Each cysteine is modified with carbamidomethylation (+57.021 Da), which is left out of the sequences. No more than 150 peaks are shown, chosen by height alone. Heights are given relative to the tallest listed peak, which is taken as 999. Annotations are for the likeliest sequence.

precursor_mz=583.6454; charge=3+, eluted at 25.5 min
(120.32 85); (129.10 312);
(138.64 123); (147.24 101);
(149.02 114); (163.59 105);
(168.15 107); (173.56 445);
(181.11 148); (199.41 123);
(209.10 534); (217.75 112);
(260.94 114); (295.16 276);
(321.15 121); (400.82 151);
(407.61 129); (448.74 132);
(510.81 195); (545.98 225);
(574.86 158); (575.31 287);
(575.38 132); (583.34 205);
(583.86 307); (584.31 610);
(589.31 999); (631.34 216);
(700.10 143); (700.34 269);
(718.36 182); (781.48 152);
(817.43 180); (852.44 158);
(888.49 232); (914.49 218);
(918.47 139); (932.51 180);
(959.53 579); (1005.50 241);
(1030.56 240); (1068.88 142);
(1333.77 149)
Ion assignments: 589.31 -> y5, 295.16 -> y5++, 718.36 -> y6, 817.43 -> y7, 918.47 -> y8, 1005.50 -> y9, 631.34 -> b6, 932.51 -> b9, 129.10 -> y1-H2O, 700.34 -> y6-H2O, 914.49 -> b9-H2O
Candidate: KSSVQTLSTVEPGCKK
Probability correct: 90%
Modifications: only the fixed ones
Chemical formula: C73H129N21O26S
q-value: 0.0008
Precursor neutral mass: 1747.914 Da

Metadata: Digest: trypsin. Instrument = Orbitrap Fusion.